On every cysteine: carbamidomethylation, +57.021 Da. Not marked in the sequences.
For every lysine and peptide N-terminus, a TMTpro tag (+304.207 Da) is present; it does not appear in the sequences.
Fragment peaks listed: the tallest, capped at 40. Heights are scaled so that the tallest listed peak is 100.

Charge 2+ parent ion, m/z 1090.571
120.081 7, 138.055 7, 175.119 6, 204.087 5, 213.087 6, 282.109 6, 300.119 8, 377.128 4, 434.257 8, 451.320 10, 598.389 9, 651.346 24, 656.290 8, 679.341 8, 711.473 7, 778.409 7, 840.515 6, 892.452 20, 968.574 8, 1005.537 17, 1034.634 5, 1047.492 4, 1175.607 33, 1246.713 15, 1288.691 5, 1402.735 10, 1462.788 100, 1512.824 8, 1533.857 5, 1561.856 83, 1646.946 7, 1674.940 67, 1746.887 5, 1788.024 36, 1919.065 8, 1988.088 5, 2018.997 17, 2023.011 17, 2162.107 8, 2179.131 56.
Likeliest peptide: EMNVNIPQLADSLFER (0.90)
PTMs: only the fixed ones | Calculated mass: 2179.1268 Da | Bond coverage: 7 of 15 | Source protein: Phosphatidylinositol-binding clathrin assembly protein (Picalm, O55012) | Protein positions: 51-66 | Termini: one end was not made by the enzyme
Peak assignments:
120.081: immonium F
175.119: y1
434.257: b1
651.346: y5
679.341: b3
778.409: b4
892.452: b5
1005.537: b6
1175.607: y10
1288.691: y11
1402.735: y12
1746.887: y15

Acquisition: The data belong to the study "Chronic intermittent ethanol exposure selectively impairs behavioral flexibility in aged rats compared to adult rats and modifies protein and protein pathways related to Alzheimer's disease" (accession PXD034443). Sample organism: Rattus norvegicus. Conditions of this sample: material: hippocampus; time: aged (70 weeks old at start); tmt mix: ethanol gavage and water gavage rats; fraction: 3. The peptides result from digestion with trypsin. The instrument in this experiment was Q Exactive HF.